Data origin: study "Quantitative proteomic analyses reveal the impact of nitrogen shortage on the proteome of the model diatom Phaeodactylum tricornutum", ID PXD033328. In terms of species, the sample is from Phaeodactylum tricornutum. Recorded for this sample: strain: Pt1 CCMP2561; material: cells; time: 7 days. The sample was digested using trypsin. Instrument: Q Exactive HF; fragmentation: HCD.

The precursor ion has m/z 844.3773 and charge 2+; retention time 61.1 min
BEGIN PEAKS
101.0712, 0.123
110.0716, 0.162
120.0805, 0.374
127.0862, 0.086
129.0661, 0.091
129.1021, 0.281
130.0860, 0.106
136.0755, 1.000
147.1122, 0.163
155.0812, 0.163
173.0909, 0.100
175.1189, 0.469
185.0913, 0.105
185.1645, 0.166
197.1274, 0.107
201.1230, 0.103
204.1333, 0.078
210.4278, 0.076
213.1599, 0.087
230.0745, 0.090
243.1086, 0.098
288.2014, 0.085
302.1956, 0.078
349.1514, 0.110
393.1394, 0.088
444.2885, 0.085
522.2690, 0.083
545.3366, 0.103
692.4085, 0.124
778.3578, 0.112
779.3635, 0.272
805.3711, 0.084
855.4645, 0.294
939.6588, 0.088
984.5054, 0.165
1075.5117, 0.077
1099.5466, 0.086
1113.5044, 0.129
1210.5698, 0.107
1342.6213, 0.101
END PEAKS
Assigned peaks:
| m/z | ion |
|---|---|
| 175.1189 | y1+ +R |
| 288.2014 | y2+ +L |
| 444.2885 | y4+ +GV |
| 545.3366 | y5+ +T |
| 692.4085 | y6+ +F |
| 855.4645 | y7+ +Y |
| 984.5054 | y8+ +E |
| 1099.5466 | y9+ +D |
| 1342.6213 | y11+ +DQ |
| 1210.5698 | y10-NH3+ |
| 185.1645 | int(VL-CO) |
| 213.1599 | int(VL) |
| 101.0712 | imm Q |
| 120.0805 | imm F |
| 136.0755 | imm Y |
Top candidate: GNSSDQDEYFTGVLR, near certain
Matched intensity: 54%; Bonds covered: 9 of 14; Species: Phaeodactylum tricornutum; Measured neutral mass: 1686.740 Da; Residues whose order the peaks leave open: G1-S4, D5-Q6, G12-V13